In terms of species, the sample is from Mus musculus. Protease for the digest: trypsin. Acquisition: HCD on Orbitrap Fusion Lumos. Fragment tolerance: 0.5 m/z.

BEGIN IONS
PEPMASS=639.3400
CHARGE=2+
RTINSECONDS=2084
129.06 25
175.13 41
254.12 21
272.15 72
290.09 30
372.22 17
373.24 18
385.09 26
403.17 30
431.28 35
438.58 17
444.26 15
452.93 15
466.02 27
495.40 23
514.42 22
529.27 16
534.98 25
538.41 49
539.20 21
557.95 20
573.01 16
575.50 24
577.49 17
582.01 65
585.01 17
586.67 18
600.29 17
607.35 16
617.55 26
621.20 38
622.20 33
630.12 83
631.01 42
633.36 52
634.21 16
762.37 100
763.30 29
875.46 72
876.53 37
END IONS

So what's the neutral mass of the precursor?
The expression (m/z − 1.00728) × 2 evaluates to 1276.665 Da.

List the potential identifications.
DSSLLESDKKR (confidence 99%)

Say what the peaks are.
762.37: y6, 630.12: precursor-H2O²⁺, 875.46: y7, 272.15: b3-H2O, 582.01: y10²⁺, 633.36: y5, 538.41: y9²⁺, 175.13: y1, 876.53: y7+i, 431.28: y3, 290.09: b3, 403.17: b4, 763.30: y6+i, 385.09: b4-H2O, 529.27: y4-NH3 or y9-H2O²⁺, 634.21: y5+i

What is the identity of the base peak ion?
It is y6 at m/z 762.37: the last 6 residues (ESDKKR), charge 1+.

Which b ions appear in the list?
b3 and b4.

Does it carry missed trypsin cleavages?
2, after K9 and K10.

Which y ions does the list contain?
y1, y3, y5, y6, y7, y9 and y10.